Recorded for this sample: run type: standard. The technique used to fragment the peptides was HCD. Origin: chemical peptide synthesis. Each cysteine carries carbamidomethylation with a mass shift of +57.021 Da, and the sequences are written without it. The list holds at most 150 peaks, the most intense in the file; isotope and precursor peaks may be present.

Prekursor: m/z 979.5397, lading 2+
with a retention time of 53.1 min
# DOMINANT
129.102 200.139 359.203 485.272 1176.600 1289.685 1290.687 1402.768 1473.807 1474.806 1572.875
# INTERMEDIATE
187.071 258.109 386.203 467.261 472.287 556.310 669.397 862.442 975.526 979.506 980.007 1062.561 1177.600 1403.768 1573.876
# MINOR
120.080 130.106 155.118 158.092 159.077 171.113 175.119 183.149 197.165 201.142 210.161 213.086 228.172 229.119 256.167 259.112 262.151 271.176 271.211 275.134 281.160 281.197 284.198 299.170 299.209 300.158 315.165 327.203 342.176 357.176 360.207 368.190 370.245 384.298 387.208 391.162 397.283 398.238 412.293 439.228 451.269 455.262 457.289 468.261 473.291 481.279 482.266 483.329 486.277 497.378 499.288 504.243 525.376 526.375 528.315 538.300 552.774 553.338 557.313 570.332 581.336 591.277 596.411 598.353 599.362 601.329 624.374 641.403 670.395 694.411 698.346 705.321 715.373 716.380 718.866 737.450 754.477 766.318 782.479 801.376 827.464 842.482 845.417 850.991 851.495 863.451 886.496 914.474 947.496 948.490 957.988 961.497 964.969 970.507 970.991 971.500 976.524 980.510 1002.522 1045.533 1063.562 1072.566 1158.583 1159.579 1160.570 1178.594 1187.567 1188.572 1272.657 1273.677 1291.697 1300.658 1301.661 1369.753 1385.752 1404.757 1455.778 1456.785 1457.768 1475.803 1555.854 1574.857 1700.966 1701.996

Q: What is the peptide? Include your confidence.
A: DAAKVALINSLFNELPSR
Probability correct: 0.99

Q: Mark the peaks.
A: 120.080 imm(F), 158.092 y1-NH3, 159.077 a2, 171.113 internal VA, 175.119 y1, 187.071 b2, 200.139 internal AK, 201.142 internal AK isotope, 228.172 internal KV, 258.109 b3, 259.112 b3 isotope, 262.151 y2, 271.176 internal AAK, 284.198 internal VAL, 299.209 internal AKV, 315.165 internal INS, 342.176 y3-NH3, 357.176 internal NEL, 359.203 y3, 360.207 y3 isotope, 368.190 b4-H2O, 370.245 internal AAKV, 386.203 b4, 387.208 b4 isotope, 391.162 internal FNE, 397.283 internal VALI, 412.293 internal KVAL, 455.262 y4-NH3, 467.261 b5-H2O, 468.261 b5-H2O isotope, 472.287 y4, 473.291 y4 isotope, 485.272 b5, 486.277 b5 isotope, 504.243 internal LFNE, 528.315 a6, 538.300 b6-H2O, 556.310 b6, 557.313 b6 isotope, 601.329 y5, 641.403 a7, 669.397 b7, 670.395 b7 isotope, 698.346 y6-NH3, 715.373 y6, 716.380 y6 isotope, 754.477 a8, 782.479 b8, 842.482 y15-NH3²⁺, 845.417 y7-NH3, 850.991 y15²⁺, 851.495 y15²⁺ isotope, 862.442 y7, 863.451 y7 isotope, 975.526 y8, 976.524 y8 isotope, 1045.533 y9-NH3, 1062.561 y9, 1063.562 y9 isotope, 1158.583 y10-H2O, 1159.579 y10-NH3, 1176.600 y10, 1177.600 y10 isotope, 1178.594 y10 2nd isotope, 1272.657 y11-NH3, 1289.685 y11, 1290.687 y11 isotope, 1291.697 y11 2nd isotope, 1385.752 y12-NH3, 1402.768 y12, 1403.768 y12 isotope, 1456.785 y13-NH3, 1473.807 y13, 1474.806 y13 isotope, 1475.803 y13 2nd isotope, 1555.854 y14-NH3, 1572.875 y14, 1573.876 y14 isotope, 1700.966 y15

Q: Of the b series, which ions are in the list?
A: b2, b3, b4, b5, b6, b7 and b8.

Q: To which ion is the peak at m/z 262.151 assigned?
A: Identity of m/z 262.151: y2 - the last 2 residues (SR), charge 1+.